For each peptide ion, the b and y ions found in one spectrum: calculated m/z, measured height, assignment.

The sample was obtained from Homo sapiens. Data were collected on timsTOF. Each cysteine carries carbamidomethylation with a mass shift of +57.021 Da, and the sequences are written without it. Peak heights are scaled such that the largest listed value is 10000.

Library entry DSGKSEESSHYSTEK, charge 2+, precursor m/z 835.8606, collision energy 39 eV
Ion at 203.066, int. 8076 <b2>
Ion at 388.183, int. 2076 <b4>
Ion at 464.235, int. 4692 <y4>
Ion at 475.215, int. 2847 <b5>
Ion at 604.257, int. 5693 <b6>
Ion at 627.298, int. 3384 <y5>
Ion at 764.357, int. 3770 <y6>
Ion at 851.389, int. 10000 <y7>
Ion at 938.421, int. 2693 <y8>
Ion at 1044.423, int. 3770 <b10>

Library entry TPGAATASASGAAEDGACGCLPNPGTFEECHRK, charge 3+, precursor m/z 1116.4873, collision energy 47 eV
Ion at 327.166, int. 2450 <b4>
Ion at 398.203, int. 6289 <b5>
Ion at 499.251, int. 3376 <b6>
Ion at 570.288, int. 3445 <b7>
Ion at 630.793, int. 6621 <y10^2>
Ion at 687.815, int. 6558 <y11^2>
Ion at 728.357, int. 1192 <b9>
Ion at 729.346, int. 4172 <y5>
Ion at 736.341, int. 7485 <y12^2>
Ion at 815.389, int. 4041 <b10>
Ion at 901.409, int. 10000 <y15^2>
Ion at 1045.454, int. 4504 <y18^2>
Ion at 1238.526, int. 6953 <y22^2>
Ion at 1310.552, int. 3906 <y24^2>
Ion at 1386.613, int. 3047 <b17>
Ion at 1389.587, int. 5630 <y26^2>
Ion at 1475.629, int. 4966 <y28^2>

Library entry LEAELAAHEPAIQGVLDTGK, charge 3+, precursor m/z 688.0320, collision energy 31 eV
Ion at 305.182, int. 3716 <y3>
Ion at 420.209, int. 4055 <y4>
Ion at 443.214, int. 5337 <b4>
Ion at 533.293, int. 6484 <y5>
Ion at 556.298, int. 5947 <b5>
Ion at 566.785, int. 4663 <b11^2>
Ion at 623.327, int. 3647 <b12^2>
Ion at 627.335, int. 6147 <b6>
Ion at 632.361, int. 2771 <y6>
Ion at 682.862, int. 3379 <y13^2>
Ion at 687.357, int. 10000 <b13^2>
Ion at 689.383, int. 5000 <y7>
Ion at 718.381, int. 6958 <y14^2>
Ion at 753.899, int. 5068 <y15^2>
Ion at 817.441, int. 4121 <y8>
Ion at 835.431, int. 4595 <b8>
Ion at 874.963, int. 6890 <y17^2>
Ion at 910.481, int. 7568 <y18^2>
Ion at 930.525, int. 3242 <y9>
Ion at 975.002, int. 3784 <y19^2>
Ion at 1001.563, int. 3513 <y10>
Ion at 1061.526, int. 1351 <b10>
Ion at 1132.563, int. 1959 <b11>

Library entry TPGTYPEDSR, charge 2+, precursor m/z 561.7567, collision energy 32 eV
Ion at 262.151, int. 3118 <y2>
Ion at 357.177, int. 6104 <b4>
Ion at 377.178, int. 5322 <y3>
Ion at 506.221, int. 4285 <y4>
Ion at 603.273, int. 10000 <y5>
Ion at 766.337, int. 3376 <y6>
Ion at 867.384, int. 4546 <y7>
Ion at 924.406, int. 2922 <y8>
Ion at 1021.458, int. 584 <y9>

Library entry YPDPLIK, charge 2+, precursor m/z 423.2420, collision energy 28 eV
Ion at 260.197, int. 7070 <y2>
Ion at 261.123, int. 4656 <b2>
Ion at 376.150, int. 9482 <b3>
Ion at 470.334, int. 4915 <y4>
Ion at 585.361, int. 9136 <y5>
Ion at 682.413, int. 10000 <y6>

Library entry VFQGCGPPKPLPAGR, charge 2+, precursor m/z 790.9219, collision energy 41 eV
Ion at 303.178, int. 7310 <y3>
Ion at 400.230, int. 10000 <y4>
Ion at 432.224, int. 3950 <b4>
Ion at 513.314, int. 5376 <y5>
Ion at 610.367, int. 6973 <y6>
Ion at 738.462, int. 756 <y7>
Ion at 835.515, int. 2269 <y8>
Ion at 932.568, int. 3782 <y9>
Ion at 971.477, int. 5210 <b9>
Ion at 989.589, int. 1093 <y10>
Ion at 1181.614, int. 4873 <b11>
Ion at 1206.641, int. 4622 <y12>
Ion at 1334.700, int. 3613 <y13>
Ion at 1406.725, int. 1765 <b14>

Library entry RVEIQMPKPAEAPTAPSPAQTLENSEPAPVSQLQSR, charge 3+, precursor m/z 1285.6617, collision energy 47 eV
Ion at 503.294, int. 10000 <y4>
Ion at 914.505, int. 4937 <y8>
Ion at 1082.595, int. 7217 <y10>
Ion at 1288.651, int. 1646 <y25^2>
Ion at 1350.720, int. 1519 <b12>
Ion at 1387.195, int. 2279 <b26^2>

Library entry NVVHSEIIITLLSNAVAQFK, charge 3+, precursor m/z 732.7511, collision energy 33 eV
Ion at 553.814, int. 9873 <b10^2>
Ion at 663.382, int. 7373 <y6>
Ion at 710.414, int. 10000 <b13^2>
Ion at 779.405, int. 7002 <b7>
Ion at 977.541, int. 5752 <y9>
Ion at 1005.573, int. 8501 <b9>
Ion at 1191.673, int. 6123 <y11>